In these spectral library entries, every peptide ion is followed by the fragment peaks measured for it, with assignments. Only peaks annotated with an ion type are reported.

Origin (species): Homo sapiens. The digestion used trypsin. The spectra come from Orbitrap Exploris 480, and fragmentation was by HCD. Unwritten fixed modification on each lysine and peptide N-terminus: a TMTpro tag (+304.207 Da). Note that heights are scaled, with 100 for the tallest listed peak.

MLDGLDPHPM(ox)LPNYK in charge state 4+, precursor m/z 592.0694
m/z:110.071 | h:71 | label:imm(H)
m/z:136.076 | h:89 | label:imm(Y)
m/z:305.214 | h:53 | label:intact tag
m/z:358.181 | h:11 | label:int PM(ox)L
m/z:436.255 | h:53 | label:b1
m/z:451.320 | h:100 | label:y1
m/z:479.208 | h:24 | label:int PHPM(ox)
m/z:549.338 | h:22 | label:b2
m/z:614.384 | h:28 | label:y2
m/z:664.367 | h:21 | label:b3
m/z:721.387 | h:37 | label:b4
m/z:766.392 | h:15 | label:y10++
m/z:808.449 | h:11 | label:y4-NH3
m/z:949.499 | h:47 | label:b6
Estimated confidence: secure, 99%

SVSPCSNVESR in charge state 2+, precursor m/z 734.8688
m/z:112.087 | h:19 | label:imm(R-NH3)
m/z:158.093 | h:23 | label:y1-NH3
m/z:175.119 | h:100 | label:y1
m/z:245.124 | h:10 | label:y2-NH3
m/z:262.151 | h:81 | label:y2
m/z:305.214 | h:21 | label:intact tag
m/z:364.252 | h:10 | label:a1
m/z:392.247 | h:37 | label:b1
m/z:402.143 | h:23 | label:int PCSN
m/z:473.303 | h:9 | label:b2-H2O
m/z:490.261 | h:9 | label:y4
m/z:491.314 | h:19 | label:b2
m/z:501.212 | h:15 | label:int PCSNV
m/z:578.346 | h:24 | label:b3
m/z:891.397 | h:21 | label:y8
m/z:961.469 | h:9 | label:b7-H2O
m/z:978.430 | h:18 | label:y9
m/z:979.489 | h:15 | label:b7
m/z:1077.492 | h:12 | label:y10
Estimated confidence: secure, 99%

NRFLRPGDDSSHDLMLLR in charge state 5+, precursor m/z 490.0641
m/z:110.071 | h:100 | label:imm(H)
m/z:112.087 | h:4 | label:imm(R-NH3)
m/z:120.081 | h:9 | label:imm(F)
m/z:158.092 | h:5 | label:y1-NH3
m/z:175.119 | h:23 | label:y1
m/z:201.123 | h:5 | label:int DL-CO
m/z:217.137 | h:6 | label:int LM-CO
m/z:229.118 | h:3 | label:int DL
m/z:245.132 | h:5 | label:int LM
m/z:253.093 | h:3 | label:int HD
m/z:271.176 | h:6 | label:y2-NH3
m/z:288.203 | h:5 | label:y2
m/z:305.215 | h:18 | label:intact tag
m/z:384.261 | h:2 | label:y3-NH3
m/z:401.287 | h:11 | label:y3
m/z:419.258 | h:2 | label:b1
m/z:420.909 | h:4 | label:b8+++
m/z:459.252 | h:13 | label:b9+++
m/z:488.265 | h:3 | label:b10+++
m/z:517.273 | h:12 | label:b11+++
m/z:532.328 | h:19 | label:y4
m/z:601.301 | h:4 | label:b13+++
m/z:645.411 | h:13 | label:y5
m/z:679.862 | h:3 | label:b9-NH3++
m/z:760.440 | h:10 | label:y6
Estimated confidence: secure, 99%

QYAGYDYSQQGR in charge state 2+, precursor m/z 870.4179
m/z:112.087 | h:9 | label:imm(R-NH3)
m/z:136.076 | h:25 | label:imm(Y)
m/z:158.093 | h:12 | label:y1-NH3
m/z:175.119 | h:23 | label:y1
m/z:215.114 | h:5 | label:y2-NH3
m/z:216.098 | h:6 | label:int SQ
m/z:232.141 | h:5 | label:y2
m/z:235.108 | h:4 | label:int YA
m/z:251.103 | h:4 | label:int YS
m/z:257.125 | h:5 | label:int QQ
m/z:279.098 | h:5 | label:int YD
m/z:292.130 | h:4 | label:int YAG
m/z:305.215 | h:12 | label:intact tag
m/z:326.146 | h:5 | label:int SQQ-H2O
m/z:336.119 | h:8 | label:int GYD
m/z:343.172 | h:7 | label:y3-NH3
m/z:344.157 | h:3 | label:int SQQ
m/z:360.200 | h:9 | label:y3
m/z:405.278 | h:12 | label:a1
m/z:407.156 | h:7 | label:int AGYD
m/z:433.273 | h:36 | label:b1
m/z:488.258 | h:5 | label:y4
m/z:568.342 | h:4 | label:a2
m/z:575.289 | h:12 | label:y5
m/z:596.336 | h:10 | label:b2
m/z:667.374 | h:10 | label:b3
m/z:721.332 | h:5 | label:y6-NH3
m/z:724.396 | h:9 | label:b4
m/z:738.353 | h:100 | label:y6
m/z:836.353 | h:6 | label:y7-NH3
m/z:853.381 | h:6 | label:y7
m/z:859.464 | h:5 | label:a5
m/z:887.458 | h:4 | label:b5
m/z:1002.483 | h:15 | label:b6
m/z:1073.463 | h:11 | label:y9
m/z:1144.501 | h:10 | label:y10
m/z:1307.562 | h:12 | label:y11
m/z:1308.566 | h:12 | label:y11 iso1
Estimated confidence: secure, 99%